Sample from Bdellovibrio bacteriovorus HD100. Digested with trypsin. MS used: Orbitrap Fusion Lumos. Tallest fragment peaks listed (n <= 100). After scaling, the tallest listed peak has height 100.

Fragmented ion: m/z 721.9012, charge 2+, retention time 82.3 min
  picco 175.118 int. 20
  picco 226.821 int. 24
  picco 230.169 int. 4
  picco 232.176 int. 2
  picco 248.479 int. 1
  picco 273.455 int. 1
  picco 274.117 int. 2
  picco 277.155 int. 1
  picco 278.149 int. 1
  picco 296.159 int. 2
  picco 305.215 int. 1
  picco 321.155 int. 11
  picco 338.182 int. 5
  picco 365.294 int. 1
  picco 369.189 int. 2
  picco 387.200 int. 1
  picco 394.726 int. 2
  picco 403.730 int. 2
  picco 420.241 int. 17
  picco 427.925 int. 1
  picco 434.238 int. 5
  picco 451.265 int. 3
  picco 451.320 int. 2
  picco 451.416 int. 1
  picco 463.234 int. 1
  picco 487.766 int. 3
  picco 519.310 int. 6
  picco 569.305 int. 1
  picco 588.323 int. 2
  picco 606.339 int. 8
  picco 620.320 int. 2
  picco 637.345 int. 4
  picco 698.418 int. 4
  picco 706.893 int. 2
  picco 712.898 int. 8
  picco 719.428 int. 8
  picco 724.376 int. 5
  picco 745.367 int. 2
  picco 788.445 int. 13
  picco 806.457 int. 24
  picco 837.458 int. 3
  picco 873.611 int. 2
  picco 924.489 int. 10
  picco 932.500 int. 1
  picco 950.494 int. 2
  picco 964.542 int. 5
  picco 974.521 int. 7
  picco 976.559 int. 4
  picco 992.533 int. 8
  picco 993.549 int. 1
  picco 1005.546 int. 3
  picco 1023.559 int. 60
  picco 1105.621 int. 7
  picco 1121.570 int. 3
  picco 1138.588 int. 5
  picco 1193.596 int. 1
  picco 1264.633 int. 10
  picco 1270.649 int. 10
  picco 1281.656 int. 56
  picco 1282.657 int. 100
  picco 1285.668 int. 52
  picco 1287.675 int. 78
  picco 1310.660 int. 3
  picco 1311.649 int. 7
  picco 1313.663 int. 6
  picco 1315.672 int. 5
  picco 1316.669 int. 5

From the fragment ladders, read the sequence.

The neutral mass calculated from the precursor m/z 721.9012 and charge 2+ is 1441.788 Da.

y-ion series, C-terminus onward, starting at 19.018 (water plus a proton):
y1 175.118: +156.100 = R
y2 338.182: +163.064 = Y
y3 451.265: +113.083 = L/I
y4 637.345: +186.080 = W
y5 724.376: +87.031 = S
y6 837.458: +113.082 = L/I
y7 924.489: +87.031 = S
y8 1023.559: +99.070 = V
Final y -> MH+: 419.24 = D with the terminal +304.21

In the b series, reading runs from the N-terminus and begins at a proton (1.007):
b1 420.241: +419.234 = D with the terminal +304.21
b2 519.310: +99.069 = V
b3 606.339: +87.029 = S
b4 719.428: +113.089 = L/I
b5 806.457: +87.029 = S
b6 992.533: +186.076 = W
b7 1105.621: +113.088 = L/I
Remainder from the last b ion to MH+ minus water: 319.16 = possibly R + Y (order not shown)

Peptide match (+304.21)-DVSLSWLYR; calc. mass 1441.789 Da. The ladders do not distinguish L from I.

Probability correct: 99%
Interpreted peaks: 175.118 y(1); 305.215 tag ion; 321.155 y(2)-NH3; 338.182 y(2); 369.189 int(LSW-H2O); 387.200 int(LSW); 420.241 b(1); 434.238 y(3)-NH3; 451.265 y(3); 463.234 int(WLY); 519.310 b(2); 606.339 b(3); 620.320 y(4)-NH3; 637.345 y(4); 712.898 prec-H2O++; 719.428 b(4); 724.376 y(5); 788.445 b(5)-H2O; 806.457 b(5); 837.458 y(6); 924.489 y(7); 964.542 a(6); 974.521 b(6)-H2O; 992.533 b(6); 1005.546 y(8)-H2O; 1023.559 y(8); 1105.621 b(7)